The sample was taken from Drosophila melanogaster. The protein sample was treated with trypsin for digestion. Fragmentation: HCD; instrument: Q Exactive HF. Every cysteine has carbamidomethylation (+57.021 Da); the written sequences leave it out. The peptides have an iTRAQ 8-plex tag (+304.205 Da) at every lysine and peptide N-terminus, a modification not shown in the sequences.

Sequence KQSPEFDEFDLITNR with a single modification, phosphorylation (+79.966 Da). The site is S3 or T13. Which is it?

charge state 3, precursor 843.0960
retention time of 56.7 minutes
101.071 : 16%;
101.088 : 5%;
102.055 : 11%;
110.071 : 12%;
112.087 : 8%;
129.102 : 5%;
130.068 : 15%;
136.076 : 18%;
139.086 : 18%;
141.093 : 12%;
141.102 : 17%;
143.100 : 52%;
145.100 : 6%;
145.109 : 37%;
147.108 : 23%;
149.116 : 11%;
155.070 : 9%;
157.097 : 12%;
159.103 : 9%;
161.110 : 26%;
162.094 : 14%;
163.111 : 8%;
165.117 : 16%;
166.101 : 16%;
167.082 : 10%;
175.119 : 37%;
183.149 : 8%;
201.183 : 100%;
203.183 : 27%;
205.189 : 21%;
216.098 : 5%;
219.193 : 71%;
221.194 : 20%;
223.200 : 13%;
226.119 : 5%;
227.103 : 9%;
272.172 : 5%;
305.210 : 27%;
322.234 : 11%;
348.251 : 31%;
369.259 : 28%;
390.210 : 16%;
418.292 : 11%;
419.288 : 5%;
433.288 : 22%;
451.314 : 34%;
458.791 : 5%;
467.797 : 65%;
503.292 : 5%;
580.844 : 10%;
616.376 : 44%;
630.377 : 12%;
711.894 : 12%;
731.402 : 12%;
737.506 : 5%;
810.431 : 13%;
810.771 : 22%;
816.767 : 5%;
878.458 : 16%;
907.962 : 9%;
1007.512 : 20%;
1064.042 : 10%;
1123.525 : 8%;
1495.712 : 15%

Modification site S3, peptide KQS[Phospho]PEFDEFDLITNR. Putting the modification on S3 matches y3 at 390.210, y5 at 616.376 and y8 at 1007.512; putting it on T13 does not.

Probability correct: 0.99
Ion assignments:
imm. Q 101.07
imm. E 102.06
imm. R-NH3 112.09
y1 175.12
cleaved tag 305.21
b1²⁺ 369.26
y3 390.21
b2²⁺ 433.29
b3-H3PO4²⁺ 467.80
y4 503.29
b5-H3PO4²⁺ 580.84
y5 616.38
b7-H3PO4²⁺ 711.89
y6 731.40
b1 737.51
prec-H3PO4³⁺ 810.43
prec-H3PO4³⁺ isotope 810.77
y8 1007.51
y12 1495.71